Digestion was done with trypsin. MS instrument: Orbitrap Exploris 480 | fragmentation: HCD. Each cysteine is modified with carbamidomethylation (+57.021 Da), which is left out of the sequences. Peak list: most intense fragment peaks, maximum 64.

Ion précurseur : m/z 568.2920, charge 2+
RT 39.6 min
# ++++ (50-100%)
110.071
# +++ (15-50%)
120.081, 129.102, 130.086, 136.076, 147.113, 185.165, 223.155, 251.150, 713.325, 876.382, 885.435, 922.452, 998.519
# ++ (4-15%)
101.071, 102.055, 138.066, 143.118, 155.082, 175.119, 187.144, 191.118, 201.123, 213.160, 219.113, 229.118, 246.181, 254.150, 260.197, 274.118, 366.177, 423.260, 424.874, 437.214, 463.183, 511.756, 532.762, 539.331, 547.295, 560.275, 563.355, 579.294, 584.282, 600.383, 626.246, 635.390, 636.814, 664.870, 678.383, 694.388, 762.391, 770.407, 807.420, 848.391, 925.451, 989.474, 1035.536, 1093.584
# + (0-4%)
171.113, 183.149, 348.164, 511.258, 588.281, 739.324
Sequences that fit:
* HLDAFEYLK - high
Modified residues: none
Molecular formula: C54H78N12O15
Precursor error: -1.3 ppm
Intensity explained: 62%
Cleavages seen: 8 of 8
Neutral mass: 1134.569 Da
Order taken from the database: none
What each peak is: 102.055 [immonium E], 110.071 [immonium H], 120.081 [immonium F], 129.102 [y1-H2O], 130.086 [y1-NH3], 136.076 [immonium Y], 147.113 [y1], 201.123 [int. LD-CO], 219.113 [b4^2+], 223.155 [a2], 229.118 [int. LD], 251.150 [b2], 260.197 [y2], 348.164 [b3-H2O], 366.177 [b3], 423.260 [y3], 437.214 [b4], 463.183 [int. DAFE], 584.282 [b5], 713.325 [b6], 770.407 [y6], 848.391 [a7], 876.382 [b7], 885.435 [y7], 989.474 [b8], 998.519 [y8]